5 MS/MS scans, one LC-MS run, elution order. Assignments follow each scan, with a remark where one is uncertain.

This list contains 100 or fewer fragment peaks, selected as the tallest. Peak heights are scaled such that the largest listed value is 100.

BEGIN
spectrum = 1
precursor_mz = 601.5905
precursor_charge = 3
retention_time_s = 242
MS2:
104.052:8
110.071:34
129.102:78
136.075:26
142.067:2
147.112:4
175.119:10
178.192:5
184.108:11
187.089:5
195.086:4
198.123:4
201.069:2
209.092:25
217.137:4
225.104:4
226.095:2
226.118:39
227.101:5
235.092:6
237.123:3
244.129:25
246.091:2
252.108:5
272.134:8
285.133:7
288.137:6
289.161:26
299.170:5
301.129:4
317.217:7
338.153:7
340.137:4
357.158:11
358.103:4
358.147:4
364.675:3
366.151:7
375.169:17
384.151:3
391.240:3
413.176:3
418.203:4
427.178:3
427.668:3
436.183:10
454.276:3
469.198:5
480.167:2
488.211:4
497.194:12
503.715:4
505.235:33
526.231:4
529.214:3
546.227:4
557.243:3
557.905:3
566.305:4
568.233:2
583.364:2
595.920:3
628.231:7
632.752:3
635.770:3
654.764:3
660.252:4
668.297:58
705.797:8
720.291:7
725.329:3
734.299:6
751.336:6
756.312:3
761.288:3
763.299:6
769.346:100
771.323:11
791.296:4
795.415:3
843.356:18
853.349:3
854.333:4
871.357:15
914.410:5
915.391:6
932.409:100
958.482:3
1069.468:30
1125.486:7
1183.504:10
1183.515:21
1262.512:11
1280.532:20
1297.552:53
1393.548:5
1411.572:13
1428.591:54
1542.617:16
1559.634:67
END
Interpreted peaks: 932.409 = y7 | 769.346 = y6 | 1559.634 = y13 | 668.297 = y5 | 1428.591 = y12 | 1297.552 = y11 | 226.118 = b2-H2O | 110.071 = immonium H | 505.235 = y4 | 1069.468 = y8 | 289.161 = y2 | 136.075 = immonium Y | 244.129 = b2 | 1183.515 = y10 | 843.356 = a8 | 375.169 = b3 | 1542.617 = y13-NH3 | 871.357 = b8 | 1411.572 = y12-NH3 | 357.158 = b3-H2O | 771.323 = y13-H2O²⁺ | 436.183 = b8²⁺ | 175.119 = y1 | 272.134 = y2-NH3 | 705.797 = y12-H2O²⁺ | 104.052 = immonium M | 366.151 = int(NGGH) | 734.299 = b7 | 751.336 = y6-H2O | 915.391 = y7-NH3 | 252.108 = int(GGH) | 227.101 = b2-NH3 | 301.129 = int(HY) | 488.211 = y4-NH3 | 526.231 = y8-H2O²⁺ | 660.252 = b6-NH3 | 195.086 = int(GH) | 854.333 = b8-NH3 | 418.203 = y3 | 595.920 = prec-NH3³⁺ | 427.668 = b8-NH3²⁺ | 427.178 = b8-H2O²⁺ | 853.349 = b8-H2O | 568.233 = b10²⁺ | 246.091 = int(MN)
Putative peptide: DKMMNGGHYTYSENR
Match probability: 99%
Lower-ranked matches: -
Precursor neutral mass: 1801.750 Da

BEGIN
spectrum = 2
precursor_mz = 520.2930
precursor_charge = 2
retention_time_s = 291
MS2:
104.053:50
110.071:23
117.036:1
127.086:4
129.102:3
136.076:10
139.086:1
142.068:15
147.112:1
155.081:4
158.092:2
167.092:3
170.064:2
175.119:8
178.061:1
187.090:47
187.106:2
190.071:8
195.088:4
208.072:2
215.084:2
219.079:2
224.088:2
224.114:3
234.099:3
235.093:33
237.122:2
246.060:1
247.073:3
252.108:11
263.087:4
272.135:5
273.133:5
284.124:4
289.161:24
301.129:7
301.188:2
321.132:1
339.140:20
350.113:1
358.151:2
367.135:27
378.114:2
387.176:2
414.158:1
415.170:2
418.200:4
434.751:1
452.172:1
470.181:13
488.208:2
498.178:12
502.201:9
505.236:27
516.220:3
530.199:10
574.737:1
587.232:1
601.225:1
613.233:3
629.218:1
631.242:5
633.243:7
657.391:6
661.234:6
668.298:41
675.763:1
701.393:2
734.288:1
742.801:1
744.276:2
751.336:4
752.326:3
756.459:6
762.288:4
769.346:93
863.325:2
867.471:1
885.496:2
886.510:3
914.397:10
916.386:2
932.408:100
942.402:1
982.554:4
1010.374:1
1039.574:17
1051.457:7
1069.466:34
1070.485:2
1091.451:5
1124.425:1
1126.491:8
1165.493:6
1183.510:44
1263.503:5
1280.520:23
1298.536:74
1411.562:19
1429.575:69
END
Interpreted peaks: 1039.574 = prec | 756.459 = y7 | 657.391 = y6 | 284.124 = b3 | 127.086 = a2 | 982.554 = y9 | 155.081 = b2 | 129.102 = y1-H2O | 885.496 = y8 | 301.188 = y3 | 147.112 = y1
Putative peptide: GPEVDIKGPK
Match probability: 20%
Lower-ranked matches: GPEVDLKGPK, 20%
Precursor neutral mass: 1038.571 Da

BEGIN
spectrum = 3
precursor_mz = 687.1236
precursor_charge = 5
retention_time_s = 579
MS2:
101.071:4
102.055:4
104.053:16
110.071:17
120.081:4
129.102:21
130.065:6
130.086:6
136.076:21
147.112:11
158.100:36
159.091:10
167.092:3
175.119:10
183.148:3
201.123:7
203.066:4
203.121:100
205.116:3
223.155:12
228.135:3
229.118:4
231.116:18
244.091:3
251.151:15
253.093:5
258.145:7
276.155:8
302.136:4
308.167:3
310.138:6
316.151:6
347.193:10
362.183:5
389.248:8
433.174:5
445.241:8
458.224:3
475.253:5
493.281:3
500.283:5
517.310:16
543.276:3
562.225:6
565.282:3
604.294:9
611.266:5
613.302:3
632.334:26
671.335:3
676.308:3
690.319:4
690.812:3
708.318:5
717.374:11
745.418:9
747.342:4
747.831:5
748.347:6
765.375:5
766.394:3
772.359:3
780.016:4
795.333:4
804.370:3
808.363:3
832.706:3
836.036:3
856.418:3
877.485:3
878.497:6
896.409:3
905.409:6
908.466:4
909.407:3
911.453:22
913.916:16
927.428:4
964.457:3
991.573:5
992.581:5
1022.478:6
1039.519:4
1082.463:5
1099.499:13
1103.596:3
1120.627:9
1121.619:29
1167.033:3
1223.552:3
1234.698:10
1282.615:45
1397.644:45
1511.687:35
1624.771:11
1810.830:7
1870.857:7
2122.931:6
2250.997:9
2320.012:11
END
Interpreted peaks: 632.334 = y5 | 136.076 = immonium Y | 110.071 = immonium H | 517.310 = y4 | 1099.499 = b10 | 2320.012 = b21-H2O | 159.091 = immonium W | 175.119 = y1 | 745.418 = y6 | 2250.997 = b20 | 389.248 = y3 | 1870.857 = b17 | 310.138 = int(PPD) | 2122.931 = b19 | 562.225 = int(PPDHD) | 1082.463 = b10-NH3 | 708.318 = b19³⁺ | 500.283 = y4-NH3 | 101.071 = immonium Q | 927.428 = b17-NH3²⁺ | 102.055 = immonium E | 780.016 = b21³⁺ | 671.335 = b6 | 772.359 = y12-H2O²⁺ | 543.276 = b5 | 1167.033 = y19²⁺ | 856.418 = b8 | 458.224 = int(LDQT)
Putative peptide: KVGEEQGQENPPDHDPIHDQSWYLDQTLR
Match probability: 99%
Lower-ranked matches: -
Precursor neutral mass: 3430.582 Da

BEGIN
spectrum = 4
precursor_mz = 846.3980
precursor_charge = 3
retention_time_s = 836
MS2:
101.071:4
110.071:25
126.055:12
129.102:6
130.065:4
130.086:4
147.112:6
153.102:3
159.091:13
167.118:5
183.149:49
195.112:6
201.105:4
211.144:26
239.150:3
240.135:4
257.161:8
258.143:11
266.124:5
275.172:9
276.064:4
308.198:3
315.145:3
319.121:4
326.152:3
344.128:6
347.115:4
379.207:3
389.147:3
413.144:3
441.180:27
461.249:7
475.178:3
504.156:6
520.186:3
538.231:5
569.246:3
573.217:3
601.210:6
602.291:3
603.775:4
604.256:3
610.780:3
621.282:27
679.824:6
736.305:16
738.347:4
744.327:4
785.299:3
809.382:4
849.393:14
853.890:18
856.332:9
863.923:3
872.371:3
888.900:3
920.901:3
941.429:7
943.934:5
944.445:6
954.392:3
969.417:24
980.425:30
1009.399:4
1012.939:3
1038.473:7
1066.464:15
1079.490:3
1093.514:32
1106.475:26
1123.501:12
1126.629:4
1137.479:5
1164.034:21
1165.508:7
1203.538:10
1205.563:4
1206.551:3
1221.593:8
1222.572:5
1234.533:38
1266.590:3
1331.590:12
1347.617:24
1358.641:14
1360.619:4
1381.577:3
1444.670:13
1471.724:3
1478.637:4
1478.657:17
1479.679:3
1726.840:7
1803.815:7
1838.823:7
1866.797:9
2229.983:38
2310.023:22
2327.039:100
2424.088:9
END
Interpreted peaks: 2327.039 = y19 | 183.149 = a2 | 2229.983 = y18 | 1093.514 = y8 | 980.425 = y7 | 441.180 = int(PPMD) | 621.282 = y4 | 211.144 = b2 | 1106.475 = y18-H2O²⁺ | 110.071 = immonium H | 2310.023 = y19-NH3 | 1164.034 = y19²⁺ | 736.305 = y5 | 1066.464 = b10 | 849.393 = y6 | 1358.641 = y10 | 159.091 = immonium W | 1444.670 = b13 | 1123.501 = b19-NH3²⁺ | 258.143 = y2-NH3 | 1203.538 = y20-H2O²⁺ | 275.172 = y2 | 2424.088 = y20 | 1221.593 = y9 | 257.161 = y2-H2O | 461.249 = y3 | 1038.473 = a10 | 1726.840 = y14 | 679.824 = y10²⁺ | 504.156 = int(PMDC[Carbamidomethyl]) | 129.102 = y1-H2O | 195.112 = int(PP) | 147.112 = y1 | 601.210 = int(PPMDC[Carbamidomethyl]) | 344.128 = int(PMD) | 167.118 = int(PP-CO) | 538.231 = int(PPPMD) | 943.934 = y15²⁺ | 266.124 = int(HQ) | 276.064 = int(DC[Carbamidomethyl]) | 101.071 = immonium Q | 347.115 = int(C[Carbamidomethyl]W) | 130.086 = y1-NH3 | 319.121 = int(C[Carbamidomethyl]W-CO) | 315.145 = int(WQ) | 863.923 = y14²⁺ | 326.152 = int(PPM) | 602.291 = y9-H2O²⁺ | 308.198 = b3 | 379.207 = int(LHQ) | 1471.724 = y11 | 475.178 = int(C[Carbamidomethyl]WQ) | 520.186 = int(MLDC[Carbamidomethyl]) | 604.256 = y4-NH3 | 389.147 = int(LDC[Carbamidomethyl])
Putative peptide: LPPPMDC[Carbamidomethyl]PSALHQLMLDC[Carbamidomethyl]WQK
Match probability: 99%
Lower-ranked matches: -
Precursor neutral mass: 2536.172 Da

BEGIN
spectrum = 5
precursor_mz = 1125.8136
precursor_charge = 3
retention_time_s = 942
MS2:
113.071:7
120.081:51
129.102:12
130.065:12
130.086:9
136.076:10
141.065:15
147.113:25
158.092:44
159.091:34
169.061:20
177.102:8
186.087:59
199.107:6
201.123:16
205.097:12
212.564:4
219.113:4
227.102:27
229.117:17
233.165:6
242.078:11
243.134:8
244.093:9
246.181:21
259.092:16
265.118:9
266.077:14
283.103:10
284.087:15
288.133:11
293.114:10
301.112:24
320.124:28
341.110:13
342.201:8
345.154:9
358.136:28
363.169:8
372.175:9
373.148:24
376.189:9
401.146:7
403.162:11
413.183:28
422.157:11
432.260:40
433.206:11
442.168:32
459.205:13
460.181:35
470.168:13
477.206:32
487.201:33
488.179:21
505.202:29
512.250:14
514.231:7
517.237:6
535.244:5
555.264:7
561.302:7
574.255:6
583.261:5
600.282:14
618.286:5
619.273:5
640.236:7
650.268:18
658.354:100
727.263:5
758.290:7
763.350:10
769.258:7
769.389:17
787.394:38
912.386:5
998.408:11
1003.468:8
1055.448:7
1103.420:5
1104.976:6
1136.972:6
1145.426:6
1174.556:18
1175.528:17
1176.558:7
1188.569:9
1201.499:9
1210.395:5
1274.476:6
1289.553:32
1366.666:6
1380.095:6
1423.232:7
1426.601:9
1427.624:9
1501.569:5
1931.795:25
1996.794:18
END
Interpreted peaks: 658.354 = y5 | 186.087 = b2 | 120.081 = immonium F | 158.092 = a2 | 432.260 = y3 | 787.394 = y6 | 159.091 = immonium W | 487.201 = b5-H2O | 1289.553 = y11 | 477.206 = a5 | 505.202 = b5 | 358.136 = b4 | 413.183 = int(PEW) | 320.124 = int(DGF) | 227.102 = int(EP) | 1931.795 = b17-H2O | 147.113 = y1 | 301.112 = b3 | 488.179 = b5-NH3 | 246.181 = y2 | 169.061 = b2-NH3 | 229.117 = int(ID) | 769.389 = y6-H2O | 259.092 = int(EE) | 201.123 = int(ID-CO) | 284.087 = b3-NH3 | 512.250 = int(PEWV) | 600.282 = b6-H2O | 341.110 = b4-NH3 | 129.102 = y1-H2O | 205.097 = int(GF) | 422.157 = int(EEY) | 998.408 = y17²⁺ | 433.206 = int(DGFI) | 293.114 = int(EY) | 136.076 = immonium Y | 283.103 = b3-H2O | 265.118 = int(EY-CO) | 130.086 = y1-NH3 | 1427.624 = y24-NH3²⁺ | 376.189 = int(FID) | 1426.601 = y12 | 244.093 = int(ADG) | 372.175 = int(LEE) | 243.134 = int(LE) | 177.102 = int(GF-CO) | 1003.468 = y8 | 342.201 = int(IDL) | 561.302 = y4 | 199.107 = int(EP-CO) | 912.386 = y15²⁺ | 618.286 = b6
Putative peptide: NADGFIDLEEYIGDM[Oxidation]YSHDGNTDEPEWVK
Match probability: 99%
Lower-ranked matches: -
Precursor neutral mass: 3374.419 Da

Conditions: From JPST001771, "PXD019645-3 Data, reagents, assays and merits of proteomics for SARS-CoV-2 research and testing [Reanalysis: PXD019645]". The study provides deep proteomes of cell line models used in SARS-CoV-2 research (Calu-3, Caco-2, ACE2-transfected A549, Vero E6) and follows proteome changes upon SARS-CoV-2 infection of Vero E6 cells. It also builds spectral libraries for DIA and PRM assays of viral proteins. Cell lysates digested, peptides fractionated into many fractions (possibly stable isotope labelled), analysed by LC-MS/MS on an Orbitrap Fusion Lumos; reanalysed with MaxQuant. Recorded for this sample: material: cells. The sample was digested using trypsin. Instrument: Orbitrap Fusion Lumos.